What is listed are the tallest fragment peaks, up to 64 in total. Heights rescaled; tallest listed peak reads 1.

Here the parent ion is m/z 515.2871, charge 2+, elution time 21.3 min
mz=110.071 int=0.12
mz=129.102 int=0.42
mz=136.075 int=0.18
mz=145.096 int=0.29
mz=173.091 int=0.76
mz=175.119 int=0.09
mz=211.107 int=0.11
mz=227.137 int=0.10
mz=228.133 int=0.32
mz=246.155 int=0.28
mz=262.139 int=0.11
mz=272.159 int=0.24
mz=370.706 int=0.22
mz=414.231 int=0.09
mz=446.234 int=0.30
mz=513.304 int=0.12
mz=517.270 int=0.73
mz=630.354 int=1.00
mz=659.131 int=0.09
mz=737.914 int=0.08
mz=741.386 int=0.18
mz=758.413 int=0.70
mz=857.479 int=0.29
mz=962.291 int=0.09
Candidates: {"TAVQLAAEAR": 0.99}
Chemical formula: C43H76N14O15
Monoisotopic mass: 1028.5615 Da
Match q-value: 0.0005
Residues whose order the peaks leave open: T1-A2, A7-E8
Ions assigned: a2 = 145.096, b2 = 173.091, y1 = 175.119, internal VQ = 228.133, y2 = 246.155, b3 = 272.159, y7-H2O++ = 370.706, y4 = 446.234, b5 = 513.304, y5 = 517.270, y6 = 630.354, y7-NH3 = 741.386, y7 = 758.413, y8 = 857.479

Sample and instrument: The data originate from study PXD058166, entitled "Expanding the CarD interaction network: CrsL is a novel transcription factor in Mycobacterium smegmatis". Organism of origin: Mycolicibacterium smegmatis. Digestion was done with trypsin. These are HCD spectra acquired on Orbitrap Fusion Lumos.